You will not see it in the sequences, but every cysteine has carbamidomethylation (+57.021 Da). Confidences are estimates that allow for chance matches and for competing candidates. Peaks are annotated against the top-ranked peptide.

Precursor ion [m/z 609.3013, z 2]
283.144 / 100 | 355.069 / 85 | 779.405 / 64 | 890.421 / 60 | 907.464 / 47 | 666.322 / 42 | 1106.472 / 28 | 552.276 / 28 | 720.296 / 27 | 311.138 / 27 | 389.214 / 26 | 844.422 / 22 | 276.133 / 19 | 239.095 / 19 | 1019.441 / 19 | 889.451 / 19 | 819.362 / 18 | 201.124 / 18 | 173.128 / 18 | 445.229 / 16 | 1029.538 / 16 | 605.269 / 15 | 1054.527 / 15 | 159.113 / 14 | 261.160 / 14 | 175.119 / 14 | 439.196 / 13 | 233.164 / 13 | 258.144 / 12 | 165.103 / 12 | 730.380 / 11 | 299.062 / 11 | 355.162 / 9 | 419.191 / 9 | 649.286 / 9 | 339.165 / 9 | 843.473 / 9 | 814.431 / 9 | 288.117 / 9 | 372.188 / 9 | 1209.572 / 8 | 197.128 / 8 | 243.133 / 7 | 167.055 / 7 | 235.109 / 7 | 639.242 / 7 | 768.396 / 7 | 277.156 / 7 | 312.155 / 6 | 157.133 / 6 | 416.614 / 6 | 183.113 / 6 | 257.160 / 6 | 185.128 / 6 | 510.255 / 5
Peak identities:
- 257.160: y(2)-H2O
- 258.144: y(2)-NH3
- 276.133: internal-FQ
- 283.144: a(2)
- 311.138: b(2)
- 372.188: y(3)-NH3
- 389.214: y(3)
- 439.196: b(3)
- 552.276: b(4)
- 666.322: b(5)
- 779.405: y(6)
- 907.464: y(7)
- 1054.527: y(8)
Candidates, best first: {"YFQLNYNQK": "confident"}
Mods: none
Elemental formula: C57H80N14O16
Error: +0.3 ppm
Share of listed intensity explained: 39%
Cleavages seen: 6 of 8
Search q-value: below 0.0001
Protein: Dihydropteroate synthase (folP, O67448)
Residues: 110-118
Probably mixed in: LSEAVDWEDR, charge 2, m/z 610.28; its peaks: y(1) 175.119, b(2) 201.124, y(4) 605.269, y(5) 720.296, y(6) 819.362, y(8) 1019.441, y(9) 1106.472

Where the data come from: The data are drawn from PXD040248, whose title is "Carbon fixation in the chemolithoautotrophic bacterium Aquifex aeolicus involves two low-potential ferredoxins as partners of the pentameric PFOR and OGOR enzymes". Sampled organism(s): Aquifex aeolicus. Sample details: strain: VF5; material: cells; medium: SME mineral medium with H2/CO2 and thiosulfate; time: late exponential phase; extract: soluble fraction. Protein digestion was performed with trypsin. Recorded with HCD fragmentation (instrument: Q Exactive).